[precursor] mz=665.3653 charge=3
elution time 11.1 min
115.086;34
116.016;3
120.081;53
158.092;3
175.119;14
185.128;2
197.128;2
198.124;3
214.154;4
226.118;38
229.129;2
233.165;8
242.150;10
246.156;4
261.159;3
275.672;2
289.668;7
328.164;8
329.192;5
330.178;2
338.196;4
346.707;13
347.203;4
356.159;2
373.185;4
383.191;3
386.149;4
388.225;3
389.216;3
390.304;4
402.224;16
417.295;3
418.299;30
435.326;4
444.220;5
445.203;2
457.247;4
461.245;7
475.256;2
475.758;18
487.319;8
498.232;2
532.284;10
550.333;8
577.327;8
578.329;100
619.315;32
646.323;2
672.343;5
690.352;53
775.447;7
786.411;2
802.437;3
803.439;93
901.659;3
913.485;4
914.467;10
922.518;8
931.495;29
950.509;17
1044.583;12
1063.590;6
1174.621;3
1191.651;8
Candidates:
1. (+304.21)-LC(+57.02)PQFLQLASANTAR | 99%
Modifications: a TMTpro tag on the N-terminus and carbamidomethylation on C2 | Calculated mass: 1993.0740 Da | Mass error: +0.0 ppm | Share of listed intensity explained: 82% | Cleavages seen: 13 of 14 | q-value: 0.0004 | Organism: Homo sapiens | Precursor neutral mass: 1993.074 Da | Order not fixed by the main ion series: P3-Q4
Labelled peaks:
115.086;34 "?"
116.016;3 "?"
120.081;53 "immonium F"
158.092;3 "y1-NH3"
175.119;14 "y1"
185.128;2 "LA internal"
197.128;2 "?"
198.124;3 "PQ-CO internal"
214.154;4 "LQ-CO internal"
226.118;38 "PQ internal"
229.129;2 "y2-NH3"
233.165;8 "FL-CO internal"
242.150;10 "LQ internal"
246.156;4 "y2"
261.159;3 "FL internal"
275.672;2 "?"
289.668;7 "?"
328.164;8 "?"
329.192;5 "y3-H2O"
330.178;2 "y3-NH3"
338.196;4 "?"
346.707;13 "?"
347.203;4 "y3"
356.159;2 "?"
373.185;4 "PQF internal"
383.191;3 "?"
386.149;4 "C(+57.02)PQ internal"
388.225;3 "?"
389.216;3 "QFL internal"
390.304;4 "a1"
402.224;16 "y8++"
417.295;3 "?"
418.299;30 "b1"
435.326;4 "?"
444.220;5 "y4-NH3"
445.203;2 "?"
457.247;4 "y9-H2O++"
461.245;7 "y4"
475.256;2 "?"
475.758;18 "?"
487.319;8 "?"
498.232;2 "?"
532.284;10 "y5"
550.333;8 "a2"
577.327;8 "?"
578.329;100 "b2"
619.315;32 "y6"
646.323;2 "?"
672.343;5 "y7-H2O"
690.352;53 "y7"
775.447;7 "a4"
786.411;2 "b4-NH3"
802.437;3 "?"
803.439;93 "b4"
901.659;3 "?"
913.485;4 "y9-H2O"
914.467;10 "y9-NH3"
922.518;8 "a5"
931.495;29 "y9"
950.509;17 "b5"
1044.583;12 "y10"
1063.590;6 "b6"
1174.621;3 "b7-NH3"
1191.651;8 "b7"

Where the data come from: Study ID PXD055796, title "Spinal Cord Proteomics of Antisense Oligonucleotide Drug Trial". The sample is from Homo sapiens. Experimental condition: run type: fraction series; material: spinal cord tissue; extract: high-pH reversed-phase peptide fraction; fraction: 28. Proteins were proteolysed with trypsin. For these measurements the instrument was Orbitrap Astral and fragmentation was done by HCD.